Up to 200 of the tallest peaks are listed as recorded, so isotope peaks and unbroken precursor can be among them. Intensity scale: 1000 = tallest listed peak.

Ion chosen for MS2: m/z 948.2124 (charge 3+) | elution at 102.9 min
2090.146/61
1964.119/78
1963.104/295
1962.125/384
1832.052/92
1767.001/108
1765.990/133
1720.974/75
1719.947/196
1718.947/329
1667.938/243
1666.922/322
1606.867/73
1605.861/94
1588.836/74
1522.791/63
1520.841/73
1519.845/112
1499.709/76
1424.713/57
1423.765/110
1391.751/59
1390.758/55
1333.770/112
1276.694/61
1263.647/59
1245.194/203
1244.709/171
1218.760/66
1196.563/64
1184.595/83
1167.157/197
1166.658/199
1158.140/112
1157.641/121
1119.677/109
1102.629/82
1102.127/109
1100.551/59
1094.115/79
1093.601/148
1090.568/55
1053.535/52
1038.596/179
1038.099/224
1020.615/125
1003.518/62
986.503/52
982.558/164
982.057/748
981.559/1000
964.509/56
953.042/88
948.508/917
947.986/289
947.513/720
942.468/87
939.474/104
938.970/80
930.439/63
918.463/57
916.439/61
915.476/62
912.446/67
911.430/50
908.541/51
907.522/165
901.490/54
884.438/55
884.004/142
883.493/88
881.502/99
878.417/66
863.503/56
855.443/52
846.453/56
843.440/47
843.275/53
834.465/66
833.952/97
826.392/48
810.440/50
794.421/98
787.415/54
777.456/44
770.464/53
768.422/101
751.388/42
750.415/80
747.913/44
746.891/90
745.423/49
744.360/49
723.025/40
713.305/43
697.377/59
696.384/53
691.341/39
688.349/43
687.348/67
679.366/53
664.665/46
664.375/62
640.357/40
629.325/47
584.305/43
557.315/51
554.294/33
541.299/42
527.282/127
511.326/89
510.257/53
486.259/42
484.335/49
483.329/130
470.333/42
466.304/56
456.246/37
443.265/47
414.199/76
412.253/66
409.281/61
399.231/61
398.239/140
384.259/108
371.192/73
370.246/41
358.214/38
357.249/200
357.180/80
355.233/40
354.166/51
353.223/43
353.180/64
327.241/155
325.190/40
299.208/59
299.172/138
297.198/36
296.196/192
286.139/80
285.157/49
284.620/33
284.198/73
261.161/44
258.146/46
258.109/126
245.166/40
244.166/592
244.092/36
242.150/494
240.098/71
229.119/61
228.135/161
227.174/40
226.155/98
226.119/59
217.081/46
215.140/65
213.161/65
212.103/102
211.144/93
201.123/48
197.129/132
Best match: ALGLGVEQLPVVFE(+57.02)DVVLHQATILPK
Confidence in the match: 0.85
Lower-ranked matches: ALGLGVEQLPVVFED(+57.02)VVLHQATILPK (confidence 0.05)
Molecular formula: C132H216N32O37
Theoretical neutral mass: 2841.6004 Da
Cleavages seen: 19 of 25
Protein: Fatty acid synthase (FASN, P49327)
Measured neutral mass: 2841.615 Da
Residues the ladder does not order: A1-G3, P10-V11, Q20-T22, P25-K26
Labelled peaks for the first candidate:
| m/z | ion |
|---|---|
| 244.17 | y2 |
| 357.25 | y3 |
| 470.33 | y4 |
| 770.46 | y7 |
| 907.52 | y8 |
| 1020.62 | y9 |
| 1119.68 | y10 |
| 1218.76 | y11 |
| 1333.77 | y12 |
| 1519.85 | y13 |
| 1666.92 | y14 |
| 833.95 | y14++ |
| 1765.99 | y15 |
| 883.49 | y15++ |
| 1962.13 | y17 |
| 981.56 | y17++ |
| 1038.10 | y18++ |
| 1102.13 | y19++ |
| 1166.66 | y20++ |
| 1244.71 | y22++ |
| 242.15 | b3 |
| 355.23 | b4 |
| 412.25 | b5 |
| 511.33 | b6 |
| 640.36 | b7 |
| 768.42 | b8 |
| 881.50 | b9 |
| 226.16 | y2-H2O |
| 1093.60 | y19-NH3++ |
| 1157.64 | y20-H2O++ |
| 750.42 | b8-H2O |
| 751.39 | b8-NH3 |
| 863.50 | b9-H2O |
| 327.24 | a4 |
| 384.26 | a5 |
| 483.33 | a6 |
| 197.13 | internal PV |
| 201.12 | internal VE-CO |
| 211.14 | internal LP |
| 213.16 | internal VL |
| 215.14 | internal TI |
| 227.17 | internal IL |
| 228.14 | internal GLG |
| 229.12 | internal VE |
| 240.10 | internal EQ-H2O |
| 258.11 | internal EQ |
| 284.20 | internal LGL |
| 286.14 | internal GVE |
| 296.20 | internal PVV |
| 353.18 | internal EQL-H2O |
| 371.19 | internal EQL |
| 409.28 | internal LPVV |
| 414.20 | internal GVEQ |
| 443.27 | internal PVVF |
| 629.33 | internal PVVFE(+57.02) |
| 744.36 | internal PVVFE(+57.02)D |
| 245.17 | y2 13C |
| 297.20 | internal PVV 13C |
| 484.34 | a6 13C |
| 982.06 | y17++ 13C |
| 982.56 | y17++ 13C2 |
| 1038.60 | y18++ 13C |
| 1102.63 | y19++ 13C |
| 1158.14 | y20-H2O++ 13C |
| 1167.16 | y20++ 13C |
| 1520.84 | y13 13C |
| 1667.94 | y14 13C |
| 1767.00 | y15 13C |

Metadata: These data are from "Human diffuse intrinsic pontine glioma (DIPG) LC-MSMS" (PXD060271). Biological source: Homo sapiens. Experimental condition: material: cells; extract: anti-Flag immunoprecipitation. Proteolysis: trypsin. Acquired on Q Exactive HF with HCD.